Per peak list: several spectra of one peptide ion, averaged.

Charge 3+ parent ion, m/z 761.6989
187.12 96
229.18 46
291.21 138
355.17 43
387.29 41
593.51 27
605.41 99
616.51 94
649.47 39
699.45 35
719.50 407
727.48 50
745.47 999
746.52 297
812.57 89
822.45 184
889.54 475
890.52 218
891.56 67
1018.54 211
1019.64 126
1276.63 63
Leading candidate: C[+57.0215]GHTLTAVPAAGEEGSPGYVGPR
Reliability: 60%
Also possible: anything else (confidence 40%)
Peak labels: {"y7": 745.47, "y9": 889.54, "y7+i": 746.52, "y9+i": 890.52, "y10": 1018.54, "b8-H2O": 822.45, "y10+i": 1019.64, "a8": 812.57, "y7-H2O": 727.48, "b3": 355.17}

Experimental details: The sample was obtained from Zea mays. The spectra were recorded with HCD fragmentation. Fragment tolerance: 0.5 m/z.